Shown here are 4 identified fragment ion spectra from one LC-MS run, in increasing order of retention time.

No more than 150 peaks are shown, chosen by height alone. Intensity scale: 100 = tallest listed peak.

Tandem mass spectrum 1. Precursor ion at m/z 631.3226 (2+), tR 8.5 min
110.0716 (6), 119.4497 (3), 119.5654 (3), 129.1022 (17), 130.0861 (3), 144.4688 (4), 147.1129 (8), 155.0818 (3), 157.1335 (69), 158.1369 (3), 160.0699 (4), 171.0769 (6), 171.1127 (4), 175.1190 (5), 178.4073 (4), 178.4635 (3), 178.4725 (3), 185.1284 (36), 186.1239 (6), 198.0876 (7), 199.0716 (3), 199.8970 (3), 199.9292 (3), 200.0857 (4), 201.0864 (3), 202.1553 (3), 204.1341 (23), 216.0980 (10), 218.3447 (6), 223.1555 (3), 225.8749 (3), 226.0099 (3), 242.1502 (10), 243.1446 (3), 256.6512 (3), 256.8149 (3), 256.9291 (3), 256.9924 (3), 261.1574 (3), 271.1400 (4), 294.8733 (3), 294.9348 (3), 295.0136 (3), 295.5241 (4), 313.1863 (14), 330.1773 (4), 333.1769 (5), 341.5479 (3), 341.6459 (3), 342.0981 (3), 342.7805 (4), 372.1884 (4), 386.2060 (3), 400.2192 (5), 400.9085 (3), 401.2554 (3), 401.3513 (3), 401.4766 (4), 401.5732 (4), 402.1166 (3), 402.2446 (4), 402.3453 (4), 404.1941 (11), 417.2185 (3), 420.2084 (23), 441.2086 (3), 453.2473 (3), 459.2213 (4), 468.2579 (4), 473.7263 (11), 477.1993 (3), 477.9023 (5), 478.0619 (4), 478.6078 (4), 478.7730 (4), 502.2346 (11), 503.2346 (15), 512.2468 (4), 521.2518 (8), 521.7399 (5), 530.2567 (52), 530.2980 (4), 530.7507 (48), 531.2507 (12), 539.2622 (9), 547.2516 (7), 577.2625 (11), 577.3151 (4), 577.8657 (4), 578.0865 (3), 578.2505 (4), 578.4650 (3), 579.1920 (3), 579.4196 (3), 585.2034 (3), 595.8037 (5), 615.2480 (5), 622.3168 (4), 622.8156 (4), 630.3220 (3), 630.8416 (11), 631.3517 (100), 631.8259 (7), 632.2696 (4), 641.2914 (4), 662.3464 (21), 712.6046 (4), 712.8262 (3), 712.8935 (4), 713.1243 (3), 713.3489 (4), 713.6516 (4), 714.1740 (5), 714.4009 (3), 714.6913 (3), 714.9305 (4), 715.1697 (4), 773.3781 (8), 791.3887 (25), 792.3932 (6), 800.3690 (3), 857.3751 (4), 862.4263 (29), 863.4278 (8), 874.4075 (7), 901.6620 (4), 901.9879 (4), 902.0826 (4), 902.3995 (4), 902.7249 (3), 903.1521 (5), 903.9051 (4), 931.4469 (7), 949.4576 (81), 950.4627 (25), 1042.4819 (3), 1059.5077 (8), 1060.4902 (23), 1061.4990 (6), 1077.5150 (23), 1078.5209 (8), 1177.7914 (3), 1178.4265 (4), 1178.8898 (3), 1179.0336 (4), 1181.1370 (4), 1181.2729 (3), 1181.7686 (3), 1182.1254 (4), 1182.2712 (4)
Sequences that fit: {"ALQSAEK(+114.04)SEGK": "almost certain"}
Mods: a diglycine remnant of ubiquitin on K7
Monoisotopic mass: 1260.6310 Da
Ion assignments: 949.46 = y8, 157.13 = a2, 530.26 = y9-H2O^2, 530.75 = y9-NH3^2, 185.13 = b2, 862.43 = y7, 791.39 = y6, 950.46 = y8 isotope, 204.13 = y2, 1060.49 = y9-NH3, 1077.52 = y9, 420.21 = y4, 662.35 = y5, 129.10 = y1-H2O, 313.19 = b3, 531.25 = y9-NH3^2 isotope, 242.15 = internal-LQ, 216.10 = internal-QS, 539.26 = y9^2, 147.11 = y1, 1078.52 = y9 isotope, 863.43 = y7 isotope, 1059.51 = y9-H2O, 773.38 = y6-H2O, 198.09 = internal-QS-H2O, 931.45 = y8-H2O, 1061.50 = y9-NH3 isotope, 792.39 = y6 isotope, 186.12 = y2-H2O, 400.22 = b4, 333.18 = y3, 595.80 = y10^2, 459.22 = internal-EK(+114.04)S, 372.19 = internal-EK(+114.04), 622.32 = prec-H2O^2, 622.82 = prec-H2O^2 isotope, 330.18 = internal-K(+114.04)S, 441.21 = internal-EK(+114.04)S-H2O, 130.09 = y1-NH3, 201.09 = internal-AE, 158.14 = a2 isotope, 453.25 = b5-H2O

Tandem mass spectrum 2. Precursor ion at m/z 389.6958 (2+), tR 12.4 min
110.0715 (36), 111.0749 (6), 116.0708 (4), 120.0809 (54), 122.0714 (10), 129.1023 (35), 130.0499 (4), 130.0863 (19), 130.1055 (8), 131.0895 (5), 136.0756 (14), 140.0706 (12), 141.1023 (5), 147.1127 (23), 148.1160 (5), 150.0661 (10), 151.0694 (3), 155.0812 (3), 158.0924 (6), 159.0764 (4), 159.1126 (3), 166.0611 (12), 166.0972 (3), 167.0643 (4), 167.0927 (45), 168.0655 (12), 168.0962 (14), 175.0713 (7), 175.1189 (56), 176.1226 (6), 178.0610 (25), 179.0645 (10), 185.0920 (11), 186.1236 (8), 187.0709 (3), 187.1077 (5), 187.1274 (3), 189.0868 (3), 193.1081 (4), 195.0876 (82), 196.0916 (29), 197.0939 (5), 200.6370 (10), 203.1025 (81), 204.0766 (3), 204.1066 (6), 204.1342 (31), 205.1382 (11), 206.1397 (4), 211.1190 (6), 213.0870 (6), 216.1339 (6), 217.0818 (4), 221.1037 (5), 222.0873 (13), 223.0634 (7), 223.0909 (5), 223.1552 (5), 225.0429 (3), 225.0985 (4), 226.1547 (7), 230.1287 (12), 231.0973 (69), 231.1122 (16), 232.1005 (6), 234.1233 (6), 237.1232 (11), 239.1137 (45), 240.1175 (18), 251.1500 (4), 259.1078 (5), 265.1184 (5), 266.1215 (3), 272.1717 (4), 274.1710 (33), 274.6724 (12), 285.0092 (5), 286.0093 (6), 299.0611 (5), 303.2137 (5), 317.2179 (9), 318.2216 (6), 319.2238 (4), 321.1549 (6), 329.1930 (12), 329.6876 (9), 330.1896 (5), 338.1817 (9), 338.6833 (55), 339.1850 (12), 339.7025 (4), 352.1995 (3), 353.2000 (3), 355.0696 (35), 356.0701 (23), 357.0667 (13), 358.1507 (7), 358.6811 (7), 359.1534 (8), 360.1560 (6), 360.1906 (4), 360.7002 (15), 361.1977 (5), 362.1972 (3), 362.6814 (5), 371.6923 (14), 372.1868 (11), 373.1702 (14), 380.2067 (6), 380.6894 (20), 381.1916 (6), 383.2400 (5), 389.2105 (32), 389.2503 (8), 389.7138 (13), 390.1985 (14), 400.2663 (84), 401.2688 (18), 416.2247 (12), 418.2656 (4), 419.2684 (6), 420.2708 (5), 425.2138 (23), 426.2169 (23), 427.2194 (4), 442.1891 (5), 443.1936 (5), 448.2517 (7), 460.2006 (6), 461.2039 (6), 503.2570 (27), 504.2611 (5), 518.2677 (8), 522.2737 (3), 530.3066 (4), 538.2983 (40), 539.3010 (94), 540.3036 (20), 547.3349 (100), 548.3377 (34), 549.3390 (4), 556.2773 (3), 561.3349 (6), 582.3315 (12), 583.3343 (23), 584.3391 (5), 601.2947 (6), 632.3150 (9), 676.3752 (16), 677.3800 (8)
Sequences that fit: {"QFSSGPR": "highly likely"}
Mods: none
Monoisotopic mass: 777.3770 Da
Ion assignments: 175.12 = y1, 120.08 = Imm-F, 503.26 = y5, 380.69 = prec-H2O^2, 329.19 = y3, 416.22 = y4, 632.32 = y6-H2O, 381.19 = prec-H2O^2 isotope, 158.09 = y1-NH3, 176.12 = y1 isotope, 504.26 = y5 isotope, 259.11 = b2-NH3, 272.17 = y2

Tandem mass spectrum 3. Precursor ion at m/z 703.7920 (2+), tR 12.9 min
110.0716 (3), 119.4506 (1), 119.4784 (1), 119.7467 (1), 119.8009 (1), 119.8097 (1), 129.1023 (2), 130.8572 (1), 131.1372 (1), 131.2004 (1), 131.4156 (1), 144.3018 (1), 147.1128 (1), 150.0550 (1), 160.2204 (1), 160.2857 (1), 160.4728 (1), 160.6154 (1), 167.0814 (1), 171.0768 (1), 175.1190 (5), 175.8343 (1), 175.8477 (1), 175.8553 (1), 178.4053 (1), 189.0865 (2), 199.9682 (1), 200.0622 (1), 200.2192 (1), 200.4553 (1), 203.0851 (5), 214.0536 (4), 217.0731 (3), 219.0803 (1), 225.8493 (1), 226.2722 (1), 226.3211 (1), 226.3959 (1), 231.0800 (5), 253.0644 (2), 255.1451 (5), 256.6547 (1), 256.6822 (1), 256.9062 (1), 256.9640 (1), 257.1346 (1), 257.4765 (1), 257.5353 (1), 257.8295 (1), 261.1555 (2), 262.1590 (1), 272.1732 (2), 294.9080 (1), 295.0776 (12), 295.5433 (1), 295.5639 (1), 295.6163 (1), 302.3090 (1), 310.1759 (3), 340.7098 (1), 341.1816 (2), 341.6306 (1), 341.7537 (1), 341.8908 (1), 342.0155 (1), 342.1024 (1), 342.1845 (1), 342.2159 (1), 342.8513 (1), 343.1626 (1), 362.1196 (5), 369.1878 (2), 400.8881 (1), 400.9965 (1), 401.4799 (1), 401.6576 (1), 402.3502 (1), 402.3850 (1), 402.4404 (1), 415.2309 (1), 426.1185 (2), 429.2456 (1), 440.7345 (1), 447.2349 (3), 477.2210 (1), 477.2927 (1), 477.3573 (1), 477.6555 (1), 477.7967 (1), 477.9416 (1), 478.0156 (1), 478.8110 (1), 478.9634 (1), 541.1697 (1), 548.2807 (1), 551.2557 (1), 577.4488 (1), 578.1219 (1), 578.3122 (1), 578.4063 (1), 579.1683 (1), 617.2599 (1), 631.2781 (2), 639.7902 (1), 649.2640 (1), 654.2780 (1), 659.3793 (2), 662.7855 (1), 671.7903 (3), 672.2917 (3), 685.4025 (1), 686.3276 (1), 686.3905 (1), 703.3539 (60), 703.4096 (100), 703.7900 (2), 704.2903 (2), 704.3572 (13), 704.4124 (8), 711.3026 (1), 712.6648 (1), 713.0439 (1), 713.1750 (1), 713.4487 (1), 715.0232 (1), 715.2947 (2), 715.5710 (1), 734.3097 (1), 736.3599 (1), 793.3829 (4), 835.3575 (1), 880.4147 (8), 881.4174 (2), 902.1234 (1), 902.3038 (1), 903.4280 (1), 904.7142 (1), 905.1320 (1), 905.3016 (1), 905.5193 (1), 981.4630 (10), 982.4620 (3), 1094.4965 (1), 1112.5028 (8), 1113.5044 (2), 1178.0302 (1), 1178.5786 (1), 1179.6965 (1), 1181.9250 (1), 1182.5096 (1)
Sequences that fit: {"M(+15.99)M(+15.99)MTSGSTTHYK": "almost certain"}
Mods: oxidation on M1 and oxidation on M2
Monoisotopic mass: 1405.5676 Da
Ion assignments: 295.08 = b2, 981.46 = y9, 880.41 = y8, 1112.50 = y10, 231.08 = b2-CH4SO, 362.12 = b3-CH4SO, 793.38 = y7, 982.46 = y9 isotope, 310.18 = y2, 110.07 = Imm-H, 671.79 = prec-CH4SO^2, 447.23 = y3, 672.29 = prec-CH4SO^2 isotope, 1113.50 = y10 isotope, 704.29 = prec^2 isotope, 129.10 = y1-H2O, 426.12 = b3, 703.79 = prec^2, 881.42 = y8 isotope, 736.36 = y6, 548.28 = y4, 147.11 = y1, 1094.50 = y10-H2O

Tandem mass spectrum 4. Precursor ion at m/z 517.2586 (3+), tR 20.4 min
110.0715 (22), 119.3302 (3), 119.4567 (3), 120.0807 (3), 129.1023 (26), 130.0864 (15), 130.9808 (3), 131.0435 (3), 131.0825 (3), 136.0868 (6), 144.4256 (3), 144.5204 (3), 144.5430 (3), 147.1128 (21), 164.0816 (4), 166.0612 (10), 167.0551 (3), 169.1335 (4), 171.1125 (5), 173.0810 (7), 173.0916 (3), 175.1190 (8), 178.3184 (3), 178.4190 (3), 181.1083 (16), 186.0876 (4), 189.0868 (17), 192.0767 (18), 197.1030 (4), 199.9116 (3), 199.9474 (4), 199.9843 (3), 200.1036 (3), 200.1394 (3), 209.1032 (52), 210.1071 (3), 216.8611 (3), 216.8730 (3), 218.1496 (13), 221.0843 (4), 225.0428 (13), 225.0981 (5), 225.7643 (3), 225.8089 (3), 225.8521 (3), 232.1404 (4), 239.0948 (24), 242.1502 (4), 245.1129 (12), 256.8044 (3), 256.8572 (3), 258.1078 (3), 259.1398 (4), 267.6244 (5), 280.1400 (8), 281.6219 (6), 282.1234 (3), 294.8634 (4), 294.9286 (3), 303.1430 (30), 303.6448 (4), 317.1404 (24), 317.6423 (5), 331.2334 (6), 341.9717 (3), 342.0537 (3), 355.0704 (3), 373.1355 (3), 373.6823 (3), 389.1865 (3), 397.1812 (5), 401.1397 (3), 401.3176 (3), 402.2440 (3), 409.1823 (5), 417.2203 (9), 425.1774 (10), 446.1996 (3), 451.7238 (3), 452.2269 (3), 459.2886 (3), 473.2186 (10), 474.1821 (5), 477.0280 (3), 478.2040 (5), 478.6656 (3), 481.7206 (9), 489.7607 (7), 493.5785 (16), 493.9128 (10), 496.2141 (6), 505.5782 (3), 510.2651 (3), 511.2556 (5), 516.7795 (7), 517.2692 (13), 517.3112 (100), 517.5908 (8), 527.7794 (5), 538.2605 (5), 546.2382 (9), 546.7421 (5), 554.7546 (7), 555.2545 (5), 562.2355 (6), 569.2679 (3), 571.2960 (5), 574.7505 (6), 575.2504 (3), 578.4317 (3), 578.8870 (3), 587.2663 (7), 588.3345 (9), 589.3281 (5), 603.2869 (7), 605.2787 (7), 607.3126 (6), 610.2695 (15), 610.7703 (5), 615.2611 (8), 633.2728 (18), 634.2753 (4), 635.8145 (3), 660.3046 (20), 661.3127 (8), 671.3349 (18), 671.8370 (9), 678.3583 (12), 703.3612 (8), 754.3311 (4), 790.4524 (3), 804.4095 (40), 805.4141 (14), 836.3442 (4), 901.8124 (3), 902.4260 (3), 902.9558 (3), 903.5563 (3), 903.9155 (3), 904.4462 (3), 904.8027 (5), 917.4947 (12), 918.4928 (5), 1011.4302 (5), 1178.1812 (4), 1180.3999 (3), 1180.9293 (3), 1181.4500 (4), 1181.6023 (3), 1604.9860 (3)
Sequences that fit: {"AHAESHITDEQLAK": "almost certain"}
Mods: none
Monoisotopic mass: 1548.7532 Da
Ion assignments: 209.10 = b2, 804.41 = y7, 129.10 = y1-H2O, 317.14 = b6^2, 110.07 = Imm-H, 147.11 = y1, 671.33 = y12^2, 633.27 = b6, 493.58 = y13^3, 181.11 = a2, 610.27 = b11^2, 130.09 = y1-NH3, 805.41 = y7 isotope, 218.15 = y2, 917.49 = y8, 425.18 = internal-HAES, 493.91 = y13^3 isotope, 546.24 = b10^2, 671.84 = y12^2 isotope, 588.33 = y5, 481.72 = b9^2, 703.36 = y6, 615.26 = b6-H2O, 280.14 = b3, 605.28 = a6, 331.23 = y3, 496.21 = b5, 409.18 = b4, 571.30 = y10^2, 610.77 = b11^2 isotope, 474.18 = internal-TDEQ, 478.20 = b5-H2O, 225.10 = internal-SH, 527.78 = y9^2, 918.49 = y8 isotope, 317.64 = b6^2 isotope, 511.26 = prec-H2O^3, 546.74 = b10^2 isotope, 242.15 = internal-QL, 634.28 = b6 isotope, 197.10 = internal-SH-CO, 200.14 = y2-H2O, 635.81 = y11^2, 373.14 = internal-DEQ, 210.11 = b2 isotope, 373.68 = b7^2, 258.11 = internal-EQ, 459.29 = y4

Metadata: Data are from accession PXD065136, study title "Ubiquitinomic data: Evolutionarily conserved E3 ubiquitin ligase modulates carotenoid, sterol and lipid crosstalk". Organism of origin: Phaffia rhodozyma. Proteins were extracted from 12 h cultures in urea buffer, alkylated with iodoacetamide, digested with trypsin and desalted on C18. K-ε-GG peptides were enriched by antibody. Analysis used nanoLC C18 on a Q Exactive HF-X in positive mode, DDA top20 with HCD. Experimental condition: strain: CBS 6938; genotype: wild type; material: cells; time: 12 h culture; extract: K-ε-GG ubiquitin remnant peptide enrichment. The protease used was trypsin. Measured on Q Exactive HF-X (HCD).